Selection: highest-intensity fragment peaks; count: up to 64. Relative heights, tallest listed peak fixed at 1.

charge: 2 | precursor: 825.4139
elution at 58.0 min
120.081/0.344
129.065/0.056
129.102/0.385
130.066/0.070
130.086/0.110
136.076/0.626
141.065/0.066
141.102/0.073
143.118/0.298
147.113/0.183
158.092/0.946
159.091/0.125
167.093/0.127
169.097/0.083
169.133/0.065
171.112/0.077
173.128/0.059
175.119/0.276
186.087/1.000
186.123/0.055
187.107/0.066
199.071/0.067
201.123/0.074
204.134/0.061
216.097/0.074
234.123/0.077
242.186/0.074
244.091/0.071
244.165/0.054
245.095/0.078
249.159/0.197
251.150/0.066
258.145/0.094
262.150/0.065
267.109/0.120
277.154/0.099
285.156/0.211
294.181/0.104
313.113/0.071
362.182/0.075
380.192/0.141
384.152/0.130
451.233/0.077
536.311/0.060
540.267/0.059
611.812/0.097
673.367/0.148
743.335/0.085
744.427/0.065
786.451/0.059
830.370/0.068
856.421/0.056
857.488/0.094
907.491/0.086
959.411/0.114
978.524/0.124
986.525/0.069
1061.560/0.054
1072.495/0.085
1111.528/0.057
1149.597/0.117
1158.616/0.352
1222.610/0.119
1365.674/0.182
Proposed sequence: [Carbamidomethyl]-GAVSEYEALHEIFK, probability 0.65 / another sequence or form, probability 0.35
Precursor neutral mass: 1648.813 Da
Annotation: 147.113 -> y1, 294.181 -> y2, 536.311 -> y4, 673.367 -> y5, 786.451 -> y6, 857.488 -> y7, 986.525 -> y8, 1149.597 -> y9, 1365.674 -> y11, 186.087 -> b2, 285.156 -> b3, 129.102 -> y1-H2O, 130.086 -> y1-NH3, 277.154 -> y2-NH3, 158.092 -> a2, 143.118 -> internal AV-CO, 169.097 -> internal VS-H2O, 171.112 -> internal AV, 187.107 -> internal VS, 251.150 -> internal LH, 258.145 -> internal AVS, 267.109 -> internal HE, 362.182 -> internal LHE-H2O, 380.192 -> internal LHE, 451.233 -> internal EALH, 120.081 -> immonium F, 136.076 -> immonium Y

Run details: Species: Escherichia coli. For digestion, trypsin was used. Instrument: Q Exactive (fragmentation by HCD).